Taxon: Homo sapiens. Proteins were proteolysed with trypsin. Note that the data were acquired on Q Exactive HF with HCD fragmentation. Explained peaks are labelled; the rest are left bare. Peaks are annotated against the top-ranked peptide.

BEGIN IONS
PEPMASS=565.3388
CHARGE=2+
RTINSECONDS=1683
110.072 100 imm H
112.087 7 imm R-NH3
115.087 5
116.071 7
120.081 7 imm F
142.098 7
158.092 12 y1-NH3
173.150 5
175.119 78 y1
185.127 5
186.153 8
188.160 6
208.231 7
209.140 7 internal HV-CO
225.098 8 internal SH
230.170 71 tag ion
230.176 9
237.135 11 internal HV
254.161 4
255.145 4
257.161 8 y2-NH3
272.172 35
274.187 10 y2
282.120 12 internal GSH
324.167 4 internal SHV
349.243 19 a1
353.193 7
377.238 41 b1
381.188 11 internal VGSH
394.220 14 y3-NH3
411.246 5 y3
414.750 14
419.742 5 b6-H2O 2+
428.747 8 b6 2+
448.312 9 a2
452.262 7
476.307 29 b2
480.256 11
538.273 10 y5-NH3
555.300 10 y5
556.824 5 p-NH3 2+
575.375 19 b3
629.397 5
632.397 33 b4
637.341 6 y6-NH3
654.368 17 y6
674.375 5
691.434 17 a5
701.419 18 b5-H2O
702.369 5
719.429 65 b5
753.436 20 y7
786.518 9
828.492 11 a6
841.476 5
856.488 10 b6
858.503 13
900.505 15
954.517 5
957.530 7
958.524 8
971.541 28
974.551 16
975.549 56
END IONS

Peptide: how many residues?
A total of 8 residues.

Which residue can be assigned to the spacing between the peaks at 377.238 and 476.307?
Difference 99.069, in line with valine (V) (residue mass 99.068).

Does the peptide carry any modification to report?
Yes. To report: a TMT 6/10/11-plex tag on the N-terminus.

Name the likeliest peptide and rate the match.
- [TMT6plex]-FVVGSHVR 99%

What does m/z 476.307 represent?
mz=476.307; ion=b2; description=the first 2 residues (FV), charge 1+

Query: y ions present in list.
y1, y2, y3, y5, y6 and y7.